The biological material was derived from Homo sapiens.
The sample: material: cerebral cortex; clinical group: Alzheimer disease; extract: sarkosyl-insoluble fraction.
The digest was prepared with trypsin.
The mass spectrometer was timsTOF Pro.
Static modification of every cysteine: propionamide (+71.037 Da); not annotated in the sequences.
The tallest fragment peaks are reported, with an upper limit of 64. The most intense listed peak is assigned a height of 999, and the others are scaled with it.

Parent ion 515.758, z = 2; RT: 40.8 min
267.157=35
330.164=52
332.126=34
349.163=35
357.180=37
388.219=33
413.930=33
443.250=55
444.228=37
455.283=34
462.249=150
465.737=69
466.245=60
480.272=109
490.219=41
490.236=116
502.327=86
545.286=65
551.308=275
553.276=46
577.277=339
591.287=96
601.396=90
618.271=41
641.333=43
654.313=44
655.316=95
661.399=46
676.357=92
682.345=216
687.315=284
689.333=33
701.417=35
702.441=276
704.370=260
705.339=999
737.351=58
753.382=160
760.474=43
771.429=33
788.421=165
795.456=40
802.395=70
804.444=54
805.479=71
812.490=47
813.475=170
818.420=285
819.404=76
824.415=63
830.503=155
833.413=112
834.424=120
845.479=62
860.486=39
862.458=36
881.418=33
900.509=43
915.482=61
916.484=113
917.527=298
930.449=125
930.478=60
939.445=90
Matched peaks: 705.34 -> y5 | 577.28 -> y4 | 818.42 -> y6 | 687.32 -> y5-18 | 682.35 -> b6 | 462.25 -> y3 | 915.48 -> y7 | 357.18 -> internal LQD | 349.16 -> y2
Likeliest peptide: DPLQDICR [firm, 99%]
Molecular formula: C42H71N13O15S | Calculated mass: 1029.4913 Da | Intensity explained: 34% | Source protein: Glucose 1,6-bisphosphate synthase (PGM2L1, Q6PCE3) | Location: 230-237 | Protein's organism: Homo sapiens | Precursor neutral mass: 1029.501 Da